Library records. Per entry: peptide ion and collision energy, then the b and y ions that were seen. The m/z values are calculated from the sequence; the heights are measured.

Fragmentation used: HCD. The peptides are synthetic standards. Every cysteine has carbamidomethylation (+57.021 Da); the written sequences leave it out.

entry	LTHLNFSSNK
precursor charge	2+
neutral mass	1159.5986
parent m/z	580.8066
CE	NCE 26
[473.741,100] (y8 2+), [524.265,28] (y9 2+), [809.415,21] (y7), [696.331,18] (y6), [352.198,15] (b3), [946.474,11] (y8), [465.282,6] (b4), [215.139,5] (b2), [435.220,4] (y4), [582.288,4] (y5),
[147.113,3] (y1), [261.156,3] (y2), [348.188,3] (y3), [579.325,3] (b5), [726.393,3] (b6), [813.425,2] (b7), [1014.500,2] (b9), [900.457,1] (b8), [1047.522,1] (y9)

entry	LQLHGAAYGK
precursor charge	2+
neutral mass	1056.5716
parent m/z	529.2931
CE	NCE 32
[242.150,100] (b2), [566.293,80] (y6), [703.352,77] (y7), [816.436,72] (y8), [204.134,46] (y2), [352.180,41] (y7 2+), [408.722,28] (y8 2+), [691.389,23] (b7), [147.113,20] (y1), [367.198,20] (y3),
[438.235,12] (y4), [620.352,12] (b6), [472.751,11] (y9 2+), [492.293,11] (b4), [509.272,11] (y5), [355.234,10] (b3), [854.452,10] (b8), [911.473,7] (b9), [549.314,5] (b5), [944.495,4] (y9)

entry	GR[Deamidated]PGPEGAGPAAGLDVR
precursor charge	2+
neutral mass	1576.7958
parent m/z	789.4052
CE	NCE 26
[682.352,100] (y15 2+), [1363.696,5] (y15), [274.187,4] (y2), [215.114,3] (b2), [855.468,3] (y9), [605.315,2] (y13 2+), [983.527,2] (y11), [798.447,1] (y8), [1209.622,1] (y13)

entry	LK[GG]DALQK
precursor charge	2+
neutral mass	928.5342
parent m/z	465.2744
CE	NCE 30
[574.320,100] (y5), [816.457,42] (y6), [147.113,25] (y1), [408.732,16] (y6 2+), [275.171,14] (y2), [459.293,14] (y4), [356.229,9] (b2), [388.255,9] (y3), [542.293,8] (b4), [655.377,8] (b5),
[783.436,6] (b6), [471.256,5] (b3)

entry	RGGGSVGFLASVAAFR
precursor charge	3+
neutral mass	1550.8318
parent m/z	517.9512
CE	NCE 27
[718.363,100] (b8), [650.362,73] (y6), [721.399,71] (y7), [464.262,60] (y4), [571.295,48] (b7), [416.227,28] (b9 2+), [831.447,26] (b9), [563.330,24] (y5), [393.224,19] (y3), [359.685,17] (b8 2+),
[834.483,14] (y8), [451.746,11] (b10 2+), [902.484,8] (b10), [495.262,7] (b11 2+), [514.273,7] (b6), [175.119,5] (y1), [322.187,5] (y2), [989.516,5] (b11), [282.169,3] (y5 2+), [286.151,3] (b7 2+),
[415.205,3] (b5), [361.203,2] (y7 2+), [325.685,1] (y6 2+)